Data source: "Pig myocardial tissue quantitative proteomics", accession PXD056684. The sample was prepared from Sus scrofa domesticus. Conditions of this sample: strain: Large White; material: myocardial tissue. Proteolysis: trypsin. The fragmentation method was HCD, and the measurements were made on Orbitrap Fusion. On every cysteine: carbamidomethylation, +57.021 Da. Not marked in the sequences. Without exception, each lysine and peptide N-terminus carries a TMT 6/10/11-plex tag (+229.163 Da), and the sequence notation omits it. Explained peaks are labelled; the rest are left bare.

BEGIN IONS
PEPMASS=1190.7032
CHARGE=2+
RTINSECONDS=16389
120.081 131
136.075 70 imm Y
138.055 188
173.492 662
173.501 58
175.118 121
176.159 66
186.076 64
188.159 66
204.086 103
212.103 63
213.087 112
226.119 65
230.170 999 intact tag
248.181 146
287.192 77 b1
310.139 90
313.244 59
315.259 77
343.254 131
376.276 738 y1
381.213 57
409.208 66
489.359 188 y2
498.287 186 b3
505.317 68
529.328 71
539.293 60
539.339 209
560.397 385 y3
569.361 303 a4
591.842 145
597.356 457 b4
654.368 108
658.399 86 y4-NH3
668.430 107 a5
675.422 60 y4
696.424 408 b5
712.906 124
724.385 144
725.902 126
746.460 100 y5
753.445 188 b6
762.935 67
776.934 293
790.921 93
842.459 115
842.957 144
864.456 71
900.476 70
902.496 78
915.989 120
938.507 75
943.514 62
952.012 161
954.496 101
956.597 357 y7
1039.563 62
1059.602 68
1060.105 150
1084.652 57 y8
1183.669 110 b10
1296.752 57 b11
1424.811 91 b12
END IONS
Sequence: GPNVVGPYGLLQPIADALK
Confidence in the match: 99%
Also possible: none in contention
PTMs: only the fixed ones | Molecular formula: C105[13C]8H184N24[15N]2O29 | Calculated monoisotopic mass: 2379.3932 Da | Precursor error: -0.6 ppm | Bonds covered: 13 of 18 | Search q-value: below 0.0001 | Observed mass: 2379.392 Da | Residues the ladder does not order: P2-N3, P7-L10, P13-I14